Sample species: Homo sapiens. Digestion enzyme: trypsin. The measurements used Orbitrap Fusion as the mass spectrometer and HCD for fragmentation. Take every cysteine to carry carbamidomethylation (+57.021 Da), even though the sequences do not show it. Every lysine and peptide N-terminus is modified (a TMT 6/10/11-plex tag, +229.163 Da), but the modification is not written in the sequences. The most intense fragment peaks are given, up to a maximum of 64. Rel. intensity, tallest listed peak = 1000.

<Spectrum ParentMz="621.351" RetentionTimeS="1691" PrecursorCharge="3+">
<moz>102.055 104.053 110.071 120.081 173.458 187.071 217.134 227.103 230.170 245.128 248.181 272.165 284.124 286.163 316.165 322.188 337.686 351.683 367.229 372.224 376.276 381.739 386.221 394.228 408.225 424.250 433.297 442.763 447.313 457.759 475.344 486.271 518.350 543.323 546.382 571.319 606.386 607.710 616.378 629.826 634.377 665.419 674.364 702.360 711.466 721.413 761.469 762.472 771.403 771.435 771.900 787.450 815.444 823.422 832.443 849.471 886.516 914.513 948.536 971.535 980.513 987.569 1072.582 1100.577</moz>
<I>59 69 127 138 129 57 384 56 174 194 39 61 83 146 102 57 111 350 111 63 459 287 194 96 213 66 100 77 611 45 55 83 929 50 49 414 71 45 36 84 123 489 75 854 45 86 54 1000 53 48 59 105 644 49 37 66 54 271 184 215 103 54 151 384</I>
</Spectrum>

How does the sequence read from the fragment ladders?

The neutral mass calculated from the precursor m/z 621.351 and charge 3+ is 1861.031 Da.

The y ions, taken from the C-terminus, build up from water plus a proton (19.018):
y1 376.276: +357.258 = K(+229.16)
y2 447.313: +71.037 = A
y3 518.350: +71.037 = A
y4 665.419: +147.069 = F
y5 762.472: +97.053 = P
y(n) 948.536: +186.064 = tentatively W, or A + D, or E + G, order unknown
Taking the last y ion from MH+ leaves 913.50 = a gap, not read here

We read the b series from the N-terminus, starting from a proton (1.007):
b1 367.229: +366.222 = H with the terminal +229.16
b2 424.250: +57.021 = G
b3 571.319: +147.069 = F
b4 702.360: +131.041 = M
b5 815.444: +113.084 = L/I
b6 914.513: +99.069 = V
b7 971.535: +57.022 = G
b8 1100.577: +129.042 = E

Assigned peptide HGFMLVGEPFAAK, theoretical mass 1861.033 Da. The mass differences alone cannot distinguish L from I.

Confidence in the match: very high, 99%
Peak assignments:
imm(E): 102.055
imm(M): 104.053
imm(H): 110.071
imm(F): 120.081
internal GE: 187.071
internal PF-CO: 217.134
internal EP: 227.103
whole tag: 230.170
internal PF: 245.128
internal GEP: 284.124
b3^2+: 286.163
internal PFA: 316.165
b4^2+: 351.683
b1: 367.229
y1: 376.276
y5^2+: 381.739
b5^2+: 408.225
b2: 424.250
y2: 447.313
b6^2+: 457.759
b7^2+: 486.271
y3: 518.350
a3: 543.323
b3: 571.319
y4: 665.419
a4: 674.364
b4: 702.360
y5: 762.472
a5: 787.450
b5: 815.444
a6: 886.516
b6: 914.513
y7: 948.536
b7: 971.535
a8: 1072.582
b8: 1100.577